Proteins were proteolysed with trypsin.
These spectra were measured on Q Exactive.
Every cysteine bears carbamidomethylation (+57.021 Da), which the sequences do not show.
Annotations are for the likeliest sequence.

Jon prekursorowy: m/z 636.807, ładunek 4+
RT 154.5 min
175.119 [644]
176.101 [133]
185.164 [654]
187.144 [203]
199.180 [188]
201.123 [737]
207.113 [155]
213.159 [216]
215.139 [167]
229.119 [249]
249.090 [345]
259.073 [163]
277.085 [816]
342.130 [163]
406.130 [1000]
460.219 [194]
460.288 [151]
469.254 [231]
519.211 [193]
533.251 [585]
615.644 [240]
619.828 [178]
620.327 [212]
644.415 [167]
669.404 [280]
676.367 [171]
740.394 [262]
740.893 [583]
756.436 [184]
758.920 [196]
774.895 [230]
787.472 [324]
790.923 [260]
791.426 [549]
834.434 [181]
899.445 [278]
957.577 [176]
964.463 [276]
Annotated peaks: 175.119 -> y1+ +R; 533.251 -> y4+ +PM(ox)N; 619.828 -> y10++; 676.367 -> y11++ +L; 740.394 -> y13++ +GA; 790.923 -> y14++ +T; 899.445 -> y16++ +GC; 277.085 -> b2+ +M(ox)E; 406.130 -> b3+ +E; 519.211 -> b4+ +I; 469.254 -> y4-CH4SO+; 758.920 -> y14-CH4SO++; 259.073 -> b2-H2O+; 342.130 -> b3-CH4SO+; 249.090 -> a2+; 185.164 -> internal IV-CO; 201.123 -> internal VE-CO; 213.159 -> internal IV; 229.119 -> internal VE; 620.327 -> y10++ isotope
Candidate: M(ox)EEIVEGCTGALHILARDPM(ox)NR (0.90)
Mods: oxidation on M1 and oxidation on M20 | Chemical formula: C104H174N32O36S3 | Bond coverage: 10 of 21 | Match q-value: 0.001 | Order not shown by the fragments: M1-E2, V5-E6, G7-C8, G10-A11, H13-D18, P19-N21